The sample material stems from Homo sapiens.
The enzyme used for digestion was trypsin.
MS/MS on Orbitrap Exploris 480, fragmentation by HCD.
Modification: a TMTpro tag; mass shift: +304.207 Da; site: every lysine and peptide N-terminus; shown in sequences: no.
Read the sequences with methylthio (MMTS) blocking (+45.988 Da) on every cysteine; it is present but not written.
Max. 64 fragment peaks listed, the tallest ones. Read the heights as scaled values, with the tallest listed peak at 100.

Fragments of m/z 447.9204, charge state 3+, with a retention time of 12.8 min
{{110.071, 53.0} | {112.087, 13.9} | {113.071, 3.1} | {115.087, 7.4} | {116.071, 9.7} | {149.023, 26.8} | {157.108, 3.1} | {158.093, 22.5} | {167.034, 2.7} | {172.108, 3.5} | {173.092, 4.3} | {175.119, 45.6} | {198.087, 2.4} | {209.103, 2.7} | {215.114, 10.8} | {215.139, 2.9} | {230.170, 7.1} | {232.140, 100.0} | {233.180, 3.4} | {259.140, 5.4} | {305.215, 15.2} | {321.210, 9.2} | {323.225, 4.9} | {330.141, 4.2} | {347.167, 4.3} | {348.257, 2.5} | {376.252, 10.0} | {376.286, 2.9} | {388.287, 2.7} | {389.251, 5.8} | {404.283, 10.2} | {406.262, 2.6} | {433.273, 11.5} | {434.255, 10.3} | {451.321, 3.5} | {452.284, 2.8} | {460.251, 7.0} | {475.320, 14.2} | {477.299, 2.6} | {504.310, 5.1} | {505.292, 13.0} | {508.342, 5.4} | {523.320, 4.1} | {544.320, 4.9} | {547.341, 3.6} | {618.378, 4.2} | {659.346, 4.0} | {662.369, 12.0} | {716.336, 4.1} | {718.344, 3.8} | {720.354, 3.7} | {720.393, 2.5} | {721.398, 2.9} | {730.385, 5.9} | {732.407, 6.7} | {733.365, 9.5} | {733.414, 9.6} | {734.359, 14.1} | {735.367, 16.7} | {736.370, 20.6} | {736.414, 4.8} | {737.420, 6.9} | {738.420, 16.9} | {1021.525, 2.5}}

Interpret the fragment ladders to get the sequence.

The precursor has m/z 447.9204 and charge 3+, which gives a neutral mass of 1340.739 Da.

y series, read from the C-terminus, beginning at water plus a proton (19.018):
y1 175.119: +156.101 = R
y? 544.320: +369.201 = a gap, left open
y? 659.346: +115.026 = D
y? 730.385: +71.039 = A
Delta (MH+ - last y): 611.36 = a gap, left open

We read the b series from the N-terminus, starting from a proton (1.007):
b1 404.283: +403.276 = V with the terminal +304.21
b2 475.320: +71.037 = A

From b 475.320, y 730.385 and the neutral mass: 137.05 = H

Sequence with mass gaps: VAHAD[369.201 Da]R.

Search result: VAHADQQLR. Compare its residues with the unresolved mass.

369.201 Da is QQL, whose residues add up to 369.201.
Whole peptide: calculated 1340.749 Da, measured 1340.739.

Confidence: 0.99
Assigned peaks: 110.071 immonium H, 175.119 y1, 158.093 y1-17, 305.215 tag ion, 475.320 b2, 112.087 immonium R-17, 404.283 b1, 730.385 y6, 544.320 y4, 659.346 y5, 157.108 y1-18, 376.286 a1